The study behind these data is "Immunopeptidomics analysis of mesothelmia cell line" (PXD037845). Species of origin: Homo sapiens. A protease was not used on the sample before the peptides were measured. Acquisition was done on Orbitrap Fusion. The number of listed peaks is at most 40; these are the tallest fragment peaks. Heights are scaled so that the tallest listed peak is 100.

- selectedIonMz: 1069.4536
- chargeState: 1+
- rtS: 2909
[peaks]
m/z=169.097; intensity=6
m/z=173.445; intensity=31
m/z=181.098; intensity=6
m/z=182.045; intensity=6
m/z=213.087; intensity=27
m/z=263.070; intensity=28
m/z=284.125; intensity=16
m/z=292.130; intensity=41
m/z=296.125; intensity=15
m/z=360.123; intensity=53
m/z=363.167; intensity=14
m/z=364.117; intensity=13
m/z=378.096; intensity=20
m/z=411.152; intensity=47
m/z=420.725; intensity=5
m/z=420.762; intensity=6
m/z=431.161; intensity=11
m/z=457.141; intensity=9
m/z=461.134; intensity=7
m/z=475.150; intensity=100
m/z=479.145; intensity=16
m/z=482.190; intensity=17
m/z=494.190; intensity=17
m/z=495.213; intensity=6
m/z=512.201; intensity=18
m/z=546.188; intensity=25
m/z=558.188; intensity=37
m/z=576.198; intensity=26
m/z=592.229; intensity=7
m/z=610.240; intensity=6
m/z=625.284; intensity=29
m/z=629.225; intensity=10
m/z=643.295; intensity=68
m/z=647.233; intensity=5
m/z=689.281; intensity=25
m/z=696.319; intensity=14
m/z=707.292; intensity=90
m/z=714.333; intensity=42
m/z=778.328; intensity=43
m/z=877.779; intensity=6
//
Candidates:
  YQAPDM[+15.9949]DTL (0.99)
PTMs: oxidation on M6
Share of listed intensity explained: 62%
Cleavages seen: 4 of 8
Species: Homo sapiens
Precursor neutral mass: 1068.446 Da
Peak labels: APD internal 284.125 | b2 292.130 | PDM[+15.9949] internal 360.123 | b3 363.167 | M[+15.9949]DT internal 364.117 | DM[+15.9949]D internal 378.096 | APDM[+15.9949] internal 431.161 | PDM[+15.9949]D internal 475.150 | DM[+15.9949]DT internal 479.145 | y4 495.213 | PDM[+15.9949]DT internal 576.198 | y5-H2O 592.229 | y5 610.240 | y6-CH4SO 643.295 | y6-H2O 689.281 | y6 707.292 | y7-CH4SO 714.333 | y7 778.328